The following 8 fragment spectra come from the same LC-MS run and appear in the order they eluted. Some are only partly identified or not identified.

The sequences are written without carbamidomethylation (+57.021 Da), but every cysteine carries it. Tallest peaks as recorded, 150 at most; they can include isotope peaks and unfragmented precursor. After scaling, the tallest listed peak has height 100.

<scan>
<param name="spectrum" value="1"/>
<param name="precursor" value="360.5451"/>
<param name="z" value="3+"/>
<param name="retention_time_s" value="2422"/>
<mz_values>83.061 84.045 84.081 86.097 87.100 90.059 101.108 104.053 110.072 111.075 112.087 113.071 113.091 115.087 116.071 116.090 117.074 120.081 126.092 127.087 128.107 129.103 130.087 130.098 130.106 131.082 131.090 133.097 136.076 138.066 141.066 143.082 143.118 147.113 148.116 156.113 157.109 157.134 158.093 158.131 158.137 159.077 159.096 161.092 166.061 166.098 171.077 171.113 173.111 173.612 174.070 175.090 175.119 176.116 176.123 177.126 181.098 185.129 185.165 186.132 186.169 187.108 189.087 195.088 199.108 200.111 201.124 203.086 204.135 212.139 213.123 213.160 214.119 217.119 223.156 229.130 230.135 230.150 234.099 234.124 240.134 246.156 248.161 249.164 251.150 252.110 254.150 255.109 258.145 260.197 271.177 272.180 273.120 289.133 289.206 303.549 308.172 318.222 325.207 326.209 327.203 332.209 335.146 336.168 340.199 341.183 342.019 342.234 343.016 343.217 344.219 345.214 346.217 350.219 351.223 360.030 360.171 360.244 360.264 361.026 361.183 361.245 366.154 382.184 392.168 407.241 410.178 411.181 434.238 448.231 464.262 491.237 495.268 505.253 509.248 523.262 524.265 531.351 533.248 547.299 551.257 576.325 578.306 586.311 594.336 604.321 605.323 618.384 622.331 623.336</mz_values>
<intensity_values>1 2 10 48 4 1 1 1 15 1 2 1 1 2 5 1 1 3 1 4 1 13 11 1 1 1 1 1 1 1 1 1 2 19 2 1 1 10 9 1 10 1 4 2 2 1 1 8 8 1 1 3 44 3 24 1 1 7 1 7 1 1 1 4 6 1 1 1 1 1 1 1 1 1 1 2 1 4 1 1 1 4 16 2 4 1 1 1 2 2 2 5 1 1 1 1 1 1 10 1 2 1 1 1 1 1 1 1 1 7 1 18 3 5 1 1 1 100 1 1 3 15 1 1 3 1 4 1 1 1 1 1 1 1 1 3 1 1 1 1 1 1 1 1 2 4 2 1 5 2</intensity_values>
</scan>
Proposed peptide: VLHGGTGIPTK (confidence 99%)
Error: -0.0 ppm; Bond coverage: 8 of 10; Taxon: Staphylococcus aureus
Explained peaks: 84.08 imm K-17, 86.10 imm L/I, 87.10 imm L/I isotope, 101.11 imm K, 110.07 imm H, 111.08 imm H isotope, 116.07 y2-17(2+), 129.10 y1-18, 130.09 y1-17, 130.11 y1-18 isotope, 131.08 GT-28 internal, 141.07 GT-18 internal, 143.12 GI-28 internal, 147.11 y1, 148.12 y1 isotope, 159.08 GT internal, 171.11 GI internal, 173.11 y3(2+), 173.61 y3(2+) isotope, 181.10 PT-18 internal, 185.17 a2, 195.09 HG internal, 199.11 PT internal, 200.11 PT internal isotope, 213.16 b2, 223.16 LH-28 internal, 230.15 y2-18, 248.16 y2, 249.16 y2 isotope, 251.15 LH internal, 252.11 HGG internal, 273.12 GGTG internal, 308.17 LHG internal, 327.20 y3-18, 332.21 b3-18, 345.21 y3, 346.22 y3 isotope, 350.22 b3, 351.22 b3 isotope, 407.24 b4, 434.24 y9(2+), 464.26 b5, 547.30 b6-18, 594.34 a7, 604.32 b7-18, 605.32 b7-18 isotope, 622.33 b7, 623.34 b7 isotope

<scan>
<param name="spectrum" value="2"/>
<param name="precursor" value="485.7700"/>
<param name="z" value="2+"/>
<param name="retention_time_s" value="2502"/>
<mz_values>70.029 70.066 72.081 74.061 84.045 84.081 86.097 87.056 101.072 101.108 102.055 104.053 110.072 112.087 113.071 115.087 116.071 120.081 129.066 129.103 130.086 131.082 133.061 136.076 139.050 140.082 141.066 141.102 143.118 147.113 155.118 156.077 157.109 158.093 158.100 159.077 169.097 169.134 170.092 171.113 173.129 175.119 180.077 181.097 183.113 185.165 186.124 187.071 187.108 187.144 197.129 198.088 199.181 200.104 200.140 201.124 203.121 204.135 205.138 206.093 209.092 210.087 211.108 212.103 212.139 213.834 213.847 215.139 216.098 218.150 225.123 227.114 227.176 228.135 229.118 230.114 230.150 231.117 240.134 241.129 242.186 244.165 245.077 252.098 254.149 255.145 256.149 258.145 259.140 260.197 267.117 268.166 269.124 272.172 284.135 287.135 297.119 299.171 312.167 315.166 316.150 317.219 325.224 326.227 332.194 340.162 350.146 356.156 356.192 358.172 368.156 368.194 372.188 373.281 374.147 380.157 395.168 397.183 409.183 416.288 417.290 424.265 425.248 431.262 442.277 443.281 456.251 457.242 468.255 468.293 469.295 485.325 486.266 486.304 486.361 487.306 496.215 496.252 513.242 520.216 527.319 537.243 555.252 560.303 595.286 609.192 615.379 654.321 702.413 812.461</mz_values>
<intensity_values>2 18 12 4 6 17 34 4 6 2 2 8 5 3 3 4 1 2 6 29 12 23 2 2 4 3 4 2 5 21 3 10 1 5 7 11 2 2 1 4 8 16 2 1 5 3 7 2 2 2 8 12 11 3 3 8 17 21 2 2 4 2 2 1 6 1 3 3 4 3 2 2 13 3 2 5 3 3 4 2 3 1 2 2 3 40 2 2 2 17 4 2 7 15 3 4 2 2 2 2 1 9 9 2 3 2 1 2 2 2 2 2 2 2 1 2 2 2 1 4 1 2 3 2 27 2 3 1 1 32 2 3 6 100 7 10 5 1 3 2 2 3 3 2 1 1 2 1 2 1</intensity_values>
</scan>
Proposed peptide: unknown

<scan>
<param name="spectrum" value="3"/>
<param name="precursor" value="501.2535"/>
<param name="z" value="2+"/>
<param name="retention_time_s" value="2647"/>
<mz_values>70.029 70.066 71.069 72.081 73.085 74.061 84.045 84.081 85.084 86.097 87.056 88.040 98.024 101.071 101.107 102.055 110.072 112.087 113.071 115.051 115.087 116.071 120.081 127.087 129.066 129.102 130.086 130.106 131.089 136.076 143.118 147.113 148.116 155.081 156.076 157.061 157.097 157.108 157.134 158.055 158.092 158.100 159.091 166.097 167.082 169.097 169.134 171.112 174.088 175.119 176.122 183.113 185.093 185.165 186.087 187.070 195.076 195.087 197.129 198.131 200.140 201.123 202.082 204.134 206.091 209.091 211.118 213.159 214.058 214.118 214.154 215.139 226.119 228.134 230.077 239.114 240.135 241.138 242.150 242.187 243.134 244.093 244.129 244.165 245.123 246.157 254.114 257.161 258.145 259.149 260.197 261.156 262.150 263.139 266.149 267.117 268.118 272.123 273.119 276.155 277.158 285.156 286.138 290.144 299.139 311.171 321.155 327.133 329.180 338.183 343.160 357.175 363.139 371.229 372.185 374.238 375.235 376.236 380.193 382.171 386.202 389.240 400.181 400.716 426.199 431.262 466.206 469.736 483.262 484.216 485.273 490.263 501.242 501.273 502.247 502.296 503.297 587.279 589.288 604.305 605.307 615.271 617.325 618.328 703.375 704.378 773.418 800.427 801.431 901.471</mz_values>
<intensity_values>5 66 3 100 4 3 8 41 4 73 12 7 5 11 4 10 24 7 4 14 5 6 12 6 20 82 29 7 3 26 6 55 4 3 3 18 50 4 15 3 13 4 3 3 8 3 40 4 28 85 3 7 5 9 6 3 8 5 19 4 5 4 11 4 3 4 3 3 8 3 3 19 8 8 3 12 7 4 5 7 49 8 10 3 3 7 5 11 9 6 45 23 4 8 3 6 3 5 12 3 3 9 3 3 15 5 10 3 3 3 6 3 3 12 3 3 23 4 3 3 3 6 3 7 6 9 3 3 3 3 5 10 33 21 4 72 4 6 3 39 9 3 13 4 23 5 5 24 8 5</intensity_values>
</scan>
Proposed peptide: NSPVNDLSR (confidence 99%)
Error: -1.3 ppm; Bond coverage: 7 of 8; Taxon: Staphylococcus aureus
Explained peaks: 70.07 imm P, 71.07 imm P isotope, 72.08 imm V, 73.09 imm V isotope, 86.10 imm L/I, 87.06 a1, 88.04 imm D, 112.09 imm R-17, 157.11 y1-18, 158.09 y1-17, 174.09 a2, 175.12 y1, 176.12 y1 isotope, 202.08 b2, 245.12 y2-17, 262.15 y2, 299.14 b3, 311.17 PVN internal, 343.16 NDL internal, 375.24 y3, 376.24 y3 isotope, 380.19 b4-18, 400.72 y7(2+), 426.20 PVND internal, 490.26 y4, 587.28 y5-17, 604.31 y5, 605.31 y5 isotope, 703.38 y6, 704.38 y6 isotope, 800.43 y7, 801.43 y7 isotope

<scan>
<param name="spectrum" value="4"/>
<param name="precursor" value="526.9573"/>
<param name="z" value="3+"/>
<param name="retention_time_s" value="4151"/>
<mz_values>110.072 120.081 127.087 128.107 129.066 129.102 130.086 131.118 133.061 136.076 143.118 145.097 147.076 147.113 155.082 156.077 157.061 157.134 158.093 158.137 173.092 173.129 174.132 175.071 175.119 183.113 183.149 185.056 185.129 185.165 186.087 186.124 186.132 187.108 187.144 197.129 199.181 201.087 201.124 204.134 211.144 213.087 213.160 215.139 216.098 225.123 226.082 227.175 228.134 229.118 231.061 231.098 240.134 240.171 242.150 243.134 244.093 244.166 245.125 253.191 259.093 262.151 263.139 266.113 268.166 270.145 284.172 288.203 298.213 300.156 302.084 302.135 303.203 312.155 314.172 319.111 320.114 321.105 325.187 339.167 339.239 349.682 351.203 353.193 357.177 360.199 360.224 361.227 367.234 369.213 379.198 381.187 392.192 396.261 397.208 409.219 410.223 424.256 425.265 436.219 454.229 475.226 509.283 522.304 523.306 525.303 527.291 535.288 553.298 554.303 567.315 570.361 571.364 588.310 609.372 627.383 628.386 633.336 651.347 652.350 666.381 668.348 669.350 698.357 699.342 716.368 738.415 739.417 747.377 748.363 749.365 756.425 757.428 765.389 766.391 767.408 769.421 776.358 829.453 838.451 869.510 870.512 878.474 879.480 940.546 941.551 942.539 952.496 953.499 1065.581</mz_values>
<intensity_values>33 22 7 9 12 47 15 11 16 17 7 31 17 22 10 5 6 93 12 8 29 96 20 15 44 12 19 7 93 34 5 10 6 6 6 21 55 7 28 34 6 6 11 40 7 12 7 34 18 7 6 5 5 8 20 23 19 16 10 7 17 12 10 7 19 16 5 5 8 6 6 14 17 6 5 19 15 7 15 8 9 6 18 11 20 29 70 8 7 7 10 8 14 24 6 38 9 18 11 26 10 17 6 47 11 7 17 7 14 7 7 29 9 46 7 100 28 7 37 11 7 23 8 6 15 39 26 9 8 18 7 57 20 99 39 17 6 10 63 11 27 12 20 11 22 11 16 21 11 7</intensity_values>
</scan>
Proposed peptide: VLTAEINAVNEHLR (confidence 90%)
Error: -1.6 ppm; Bond coverage: 10 of 13; Taxon: Staphylococcus aureus
Explained peaks: 110.07 imm H, 158.09 y1-17, 175.12 y1, 185.17 a2, 213.16 b2, 288.20 y2, 367.23 b4-18, 425.27 y3, 609.37 b6-18, 627.38 b6, 628.39 b6 isotope, 633.34 y11(2+), 668.35 y5, 669.35 y5 isotope, 767.41 y6, 838.45 y7, 952.50 y8, 953.50 y8 isotope, 1065.58 y9

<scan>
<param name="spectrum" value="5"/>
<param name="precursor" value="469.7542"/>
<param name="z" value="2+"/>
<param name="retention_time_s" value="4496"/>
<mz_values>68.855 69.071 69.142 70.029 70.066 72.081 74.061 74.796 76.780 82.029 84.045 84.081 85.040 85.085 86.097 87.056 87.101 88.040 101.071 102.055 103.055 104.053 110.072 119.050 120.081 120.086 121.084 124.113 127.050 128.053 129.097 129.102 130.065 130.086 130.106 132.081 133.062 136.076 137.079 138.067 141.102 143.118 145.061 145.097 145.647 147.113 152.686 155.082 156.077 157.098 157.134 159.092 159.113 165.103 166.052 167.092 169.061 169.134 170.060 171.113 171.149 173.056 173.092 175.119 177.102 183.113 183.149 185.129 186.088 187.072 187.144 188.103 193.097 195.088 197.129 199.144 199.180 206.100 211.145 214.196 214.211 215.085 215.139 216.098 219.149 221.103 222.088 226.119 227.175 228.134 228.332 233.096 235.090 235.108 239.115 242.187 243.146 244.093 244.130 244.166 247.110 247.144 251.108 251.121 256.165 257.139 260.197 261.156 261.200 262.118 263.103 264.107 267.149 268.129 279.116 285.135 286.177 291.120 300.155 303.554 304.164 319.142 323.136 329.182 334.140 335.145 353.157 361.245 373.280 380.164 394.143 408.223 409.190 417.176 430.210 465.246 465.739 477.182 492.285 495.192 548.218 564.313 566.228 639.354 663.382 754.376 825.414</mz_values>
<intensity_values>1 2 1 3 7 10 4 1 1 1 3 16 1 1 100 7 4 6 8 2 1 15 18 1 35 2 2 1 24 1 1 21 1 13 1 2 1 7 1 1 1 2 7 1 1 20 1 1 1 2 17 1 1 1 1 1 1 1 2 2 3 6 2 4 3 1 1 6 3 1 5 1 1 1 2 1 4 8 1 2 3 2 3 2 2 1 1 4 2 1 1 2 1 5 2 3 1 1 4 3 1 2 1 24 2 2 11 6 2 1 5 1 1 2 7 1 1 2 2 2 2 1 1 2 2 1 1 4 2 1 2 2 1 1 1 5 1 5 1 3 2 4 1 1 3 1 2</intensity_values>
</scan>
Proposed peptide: LADFMTIK (confidence 70%)
Explained peaks: 74.06 imm T, 84.08 imm K-17, 85.09 imm K-17 isotope, 86.10 imm L/I, 87.10 imm L/I isotope, 88.04 imm D, 104.05 imm M, 120.08 imm F, 121.08 imm F isotope, 129.10 y1-18, 130.09 y1-17, 130.11 y1-18 isotope, 147.11 y1, 157.13 a2, 185.13 b2, 242.19 y2-18, 260.20 y2, 261.20 y2 isotope, 300.16 b3, 334.14 ADF internal, 361.25 y3, 380.16 FMT internal, 394.14 DFM internal, 492.29 y4, 495.19 DFMT internal, 639.35 y5, 754.38 y6, 825.41 y7

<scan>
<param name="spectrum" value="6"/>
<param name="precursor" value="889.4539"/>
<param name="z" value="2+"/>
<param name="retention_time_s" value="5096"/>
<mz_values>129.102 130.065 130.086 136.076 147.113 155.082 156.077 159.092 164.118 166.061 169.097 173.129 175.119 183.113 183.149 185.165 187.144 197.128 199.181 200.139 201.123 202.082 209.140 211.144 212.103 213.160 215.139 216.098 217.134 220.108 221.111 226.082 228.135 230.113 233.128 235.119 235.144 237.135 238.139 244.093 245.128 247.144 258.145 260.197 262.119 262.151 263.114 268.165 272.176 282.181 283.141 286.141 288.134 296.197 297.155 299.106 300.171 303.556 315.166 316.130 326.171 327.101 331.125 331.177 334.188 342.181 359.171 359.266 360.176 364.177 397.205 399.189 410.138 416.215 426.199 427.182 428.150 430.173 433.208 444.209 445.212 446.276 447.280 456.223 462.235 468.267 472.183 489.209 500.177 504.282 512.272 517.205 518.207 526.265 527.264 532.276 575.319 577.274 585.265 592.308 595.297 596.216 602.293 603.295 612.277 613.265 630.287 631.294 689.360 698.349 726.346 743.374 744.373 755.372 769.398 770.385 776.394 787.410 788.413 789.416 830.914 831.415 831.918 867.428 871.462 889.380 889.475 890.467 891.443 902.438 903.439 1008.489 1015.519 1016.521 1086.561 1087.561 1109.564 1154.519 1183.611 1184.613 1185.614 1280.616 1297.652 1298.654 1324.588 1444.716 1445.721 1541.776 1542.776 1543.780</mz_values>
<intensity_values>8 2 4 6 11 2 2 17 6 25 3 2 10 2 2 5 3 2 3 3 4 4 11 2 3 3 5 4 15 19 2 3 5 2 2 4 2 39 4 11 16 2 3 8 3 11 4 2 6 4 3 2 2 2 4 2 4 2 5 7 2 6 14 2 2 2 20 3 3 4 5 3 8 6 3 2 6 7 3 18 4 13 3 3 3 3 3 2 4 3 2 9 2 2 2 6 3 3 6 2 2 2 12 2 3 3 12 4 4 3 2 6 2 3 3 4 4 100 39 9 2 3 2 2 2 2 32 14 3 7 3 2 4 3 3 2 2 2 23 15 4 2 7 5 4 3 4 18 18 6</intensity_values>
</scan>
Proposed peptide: VHPFNPAIDPLWESR (confidence 99%)
Error: -0.8 ppm; Bond coverage: 11 of 14
Explained peaks: 159.09 imm W, 175.12 y1, 209.14 a2, 237.14 b2, 238.14 b2 isotope, 262.15 y2, 282.18 PAI internal, 283.14 NPA internal, 326.17 IDP internal, 334.19 b3, 359.17 PFN internal, 360.18 PFN internal isotope, 397.21 PAID internal, 456.22 PFNP internal, 526.27 PLWE internal, 527.26 PFNPA internal, 577.27 y4, 592.31 y10(2+), 595.30 b5, 769.40 y6-18, 770.39 y6-17, 787.41 y6, 788.41 y6 isotope, 789.42 y6 2nd isotope, 830.91 y14-18(2+), 831.42 y14-17(2+), 831.92 y14-17(2+) isotope, 902.44 y7, 903.44 y7 isotope, 1015.52 y8, 1016.52 y8 isotope, 1086.56 y9, 1087.56 y9 isotope, 1183.61 y10, 1184.61 y10 isotope, 1185.61 y10 2nd isotope, 1297.65 y11, 1298.65 y11 isotope, 1444.72 y12, 1445.72 y12 isotope, 1541.78 y13, 1542.78 y13 isotope, 1543.78 y13 2nd isotope

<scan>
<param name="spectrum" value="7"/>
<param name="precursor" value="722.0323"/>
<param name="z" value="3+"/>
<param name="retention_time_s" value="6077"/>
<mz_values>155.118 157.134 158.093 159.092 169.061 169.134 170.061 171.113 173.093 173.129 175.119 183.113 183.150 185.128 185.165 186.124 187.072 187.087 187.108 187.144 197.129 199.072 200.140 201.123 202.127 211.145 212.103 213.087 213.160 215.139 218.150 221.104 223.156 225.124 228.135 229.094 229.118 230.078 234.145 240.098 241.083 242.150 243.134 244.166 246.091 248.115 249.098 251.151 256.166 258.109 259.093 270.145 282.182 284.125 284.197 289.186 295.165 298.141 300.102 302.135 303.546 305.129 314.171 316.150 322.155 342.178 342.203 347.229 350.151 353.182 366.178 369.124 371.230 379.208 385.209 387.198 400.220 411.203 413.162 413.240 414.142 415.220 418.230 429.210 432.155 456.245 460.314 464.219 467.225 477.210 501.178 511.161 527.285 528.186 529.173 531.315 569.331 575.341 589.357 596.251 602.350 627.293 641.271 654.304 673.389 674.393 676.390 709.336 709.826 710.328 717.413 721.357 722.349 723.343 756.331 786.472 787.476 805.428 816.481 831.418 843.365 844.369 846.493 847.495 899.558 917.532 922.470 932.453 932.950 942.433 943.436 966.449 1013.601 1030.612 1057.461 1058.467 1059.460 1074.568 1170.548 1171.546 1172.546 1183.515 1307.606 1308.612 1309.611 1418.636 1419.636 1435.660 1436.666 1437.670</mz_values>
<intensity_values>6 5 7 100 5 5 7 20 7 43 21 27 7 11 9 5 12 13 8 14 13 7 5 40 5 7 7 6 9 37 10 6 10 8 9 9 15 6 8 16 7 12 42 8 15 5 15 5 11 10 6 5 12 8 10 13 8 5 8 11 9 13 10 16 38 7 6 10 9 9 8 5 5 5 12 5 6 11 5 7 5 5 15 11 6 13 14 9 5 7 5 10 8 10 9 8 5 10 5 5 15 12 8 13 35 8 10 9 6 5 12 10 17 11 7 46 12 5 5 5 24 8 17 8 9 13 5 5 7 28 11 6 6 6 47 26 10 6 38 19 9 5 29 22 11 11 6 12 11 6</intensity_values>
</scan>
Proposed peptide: VTVSDLIQHIDVSESYAMR isolated at M+1 (confidence 99%)
Bond coverage: 12 of 18; Taxon: Staphylococcus aureus
Explained peaks: 158.09 y1-17, 173.13 a2, 175.12 y1, 183.11 b2-18, 201.12 b2, 202.13 b2 isotope, 282.18 b3-18, 284.13 VSD-18 internal, 298.14 SDL-18 internal, 302.14 VSD internal, 316.15 SDL internal, 342.20 DLI internal, 366.18 HID internal, 379.21 IQH internal, 415.22 VSDL internal, 627.29 y5, 654.30 y11(2+), 709.34 y12-18(2+), 709.83 y12-17(2+), 710.33 y12-17(2+) isotope, 756.33 y6, 831.42 y14(2+), 843.37 y7, 844.37 y7 isotope, 932.45 y16(2+), 932.95 y16(2+) isotope, 942.43 y8, 943.44 y8 isotope, 1057.46 y9, 1058.47 y9 isotope, 1170.55 y10, 1171.55 y10 isotope, 1172.55 y10 2nd isotope, 1307.61 y11, 1308.61 y11 isotope, 1309.61 y11 2nd isotope, 1418.64 y12-17, 1419.64 y12-17 isotope, 1435.66 y12, 1436.67 y12 isotope, 1437.67 y12 2nd isotope

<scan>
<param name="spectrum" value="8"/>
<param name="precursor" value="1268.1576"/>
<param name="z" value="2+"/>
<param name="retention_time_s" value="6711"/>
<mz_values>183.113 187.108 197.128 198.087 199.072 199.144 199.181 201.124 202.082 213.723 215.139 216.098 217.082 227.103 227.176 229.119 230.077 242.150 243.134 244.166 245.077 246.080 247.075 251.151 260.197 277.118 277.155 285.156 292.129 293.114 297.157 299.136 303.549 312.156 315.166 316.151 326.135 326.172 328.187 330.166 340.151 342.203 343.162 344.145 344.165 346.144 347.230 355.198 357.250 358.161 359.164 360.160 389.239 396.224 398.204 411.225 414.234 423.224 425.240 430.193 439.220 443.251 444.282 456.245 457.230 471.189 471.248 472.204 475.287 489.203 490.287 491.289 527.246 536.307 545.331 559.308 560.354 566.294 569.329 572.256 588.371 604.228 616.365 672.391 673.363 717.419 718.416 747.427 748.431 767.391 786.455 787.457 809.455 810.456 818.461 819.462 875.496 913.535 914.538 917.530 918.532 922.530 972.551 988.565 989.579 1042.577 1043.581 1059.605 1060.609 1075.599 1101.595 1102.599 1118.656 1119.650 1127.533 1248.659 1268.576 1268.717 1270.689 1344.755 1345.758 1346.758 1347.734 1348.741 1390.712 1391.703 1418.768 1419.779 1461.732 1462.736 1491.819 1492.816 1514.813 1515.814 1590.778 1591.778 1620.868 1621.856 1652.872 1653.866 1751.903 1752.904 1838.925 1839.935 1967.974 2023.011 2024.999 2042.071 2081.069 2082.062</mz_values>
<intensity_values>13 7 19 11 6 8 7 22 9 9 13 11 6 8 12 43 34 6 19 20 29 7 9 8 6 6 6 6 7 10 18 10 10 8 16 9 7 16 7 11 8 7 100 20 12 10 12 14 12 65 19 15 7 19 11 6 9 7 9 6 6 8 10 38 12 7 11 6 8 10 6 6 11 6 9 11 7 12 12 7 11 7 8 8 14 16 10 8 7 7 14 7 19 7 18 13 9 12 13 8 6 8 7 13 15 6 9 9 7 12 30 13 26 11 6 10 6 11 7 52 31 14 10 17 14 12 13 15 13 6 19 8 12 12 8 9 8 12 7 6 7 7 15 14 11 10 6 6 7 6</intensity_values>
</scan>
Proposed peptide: VVNTVGSGDSTVAGMVAGIASGLTIEK isolated at M+2 (confidence 90%)
Bond coverage: 9 of 26
Explained peaks: 199.14 b2, 389.24 y3, 396.22 b4-18, 414.23 b4, 490.29 y4, 747.43 y7, 748.43 y7 isotope, 809.46 y17(2+), 818.46 y8, 819.46 y8 isotope, 913.54 y9-18, 914.54 y9-18 isotope, 988.57 y10, 1042.58 y11-17, 1043.58 y11-17 isotope, 1059.61 y11, 1060.61 y11 isotope

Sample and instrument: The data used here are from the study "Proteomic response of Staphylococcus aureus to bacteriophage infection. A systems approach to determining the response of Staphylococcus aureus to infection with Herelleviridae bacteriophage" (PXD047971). Derived from Staphylococcus aureus. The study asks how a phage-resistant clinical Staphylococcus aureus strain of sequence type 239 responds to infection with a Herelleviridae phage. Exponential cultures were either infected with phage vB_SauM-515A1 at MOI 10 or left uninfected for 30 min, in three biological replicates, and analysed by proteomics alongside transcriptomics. Sample details: strain: SA191REV (sequence type 239); material: cells; medium: LB. Enzyme: trypsin. Spectrometer: Q Exactive HF.